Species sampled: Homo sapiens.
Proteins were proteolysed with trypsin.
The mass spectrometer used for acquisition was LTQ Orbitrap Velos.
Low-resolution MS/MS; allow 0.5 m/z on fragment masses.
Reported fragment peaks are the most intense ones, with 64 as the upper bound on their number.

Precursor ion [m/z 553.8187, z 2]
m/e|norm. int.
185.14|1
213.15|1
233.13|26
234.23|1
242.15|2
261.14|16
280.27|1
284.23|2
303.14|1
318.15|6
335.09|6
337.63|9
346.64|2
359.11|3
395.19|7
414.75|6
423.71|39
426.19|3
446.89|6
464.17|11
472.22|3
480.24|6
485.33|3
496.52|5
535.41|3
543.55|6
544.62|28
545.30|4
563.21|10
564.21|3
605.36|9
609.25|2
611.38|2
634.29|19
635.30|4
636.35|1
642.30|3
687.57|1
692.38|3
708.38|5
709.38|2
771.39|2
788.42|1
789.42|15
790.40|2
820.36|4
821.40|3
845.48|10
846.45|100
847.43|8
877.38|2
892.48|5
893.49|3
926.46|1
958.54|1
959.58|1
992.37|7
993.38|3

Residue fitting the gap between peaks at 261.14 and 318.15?
It works out to 57.01, which fits glycine (G) (residue mass 57.02).

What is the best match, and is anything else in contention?
FIGPSPEVVR(+6.02) (99%)

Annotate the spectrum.
a2 233.13 | b2 261.14 | b3 318.15 | y6-18^2+ 337.63 | y7^2+ 395.19 | y8^2+ 423.71 | y9^2+ 480.24 | precursor-18^2+ 544.62 | y5 605.36 | y6 692.38 | y7-18 771.39 | y7 789.42 | y7 isotope 790.40 | y8 846.45 | y8 isotope 847.43 | b9 926.46

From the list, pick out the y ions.
y5, y6, y7, y8 and y9.

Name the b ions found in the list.
b2, b3 and b9.

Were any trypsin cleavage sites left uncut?
No.